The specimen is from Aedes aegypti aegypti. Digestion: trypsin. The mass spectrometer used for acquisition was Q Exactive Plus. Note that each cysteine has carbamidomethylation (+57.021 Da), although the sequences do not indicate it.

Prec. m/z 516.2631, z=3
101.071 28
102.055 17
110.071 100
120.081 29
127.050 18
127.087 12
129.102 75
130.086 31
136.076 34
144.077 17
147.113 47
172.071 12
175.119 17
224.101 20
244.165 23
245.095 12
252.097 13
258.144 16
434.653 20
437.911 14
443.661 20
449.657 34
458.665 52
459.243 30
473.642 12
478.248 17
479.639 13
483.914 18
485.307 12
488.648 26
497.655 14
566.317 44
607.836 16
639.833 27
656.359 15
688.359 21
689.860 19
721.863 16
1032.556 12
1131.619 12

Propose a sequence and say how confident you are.
NGPM[Oxidation]VNNYRPIQK (0.99)

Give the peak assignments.
101.071: Q immonium; 129.102: y(1)-H2O; 130.086: y(1)-NH3; 136.076: Y immonium; 144.077: a(2); 147.113: y(1); 172.071: b(2); 252.097: b(3)-NH3; 258.144: y(2)-NH3; 459.243: y(11)+++; 478.248: y(12)+++; 485.307: y(4); 566.317: y(9)++; 607.836: y(10)-CH4SO++; 639.833: y(10)++; 656.359: y(11)-CH4SO++; 688.359: y(11)++; 1032.556: y(8); 1131.619: y(9)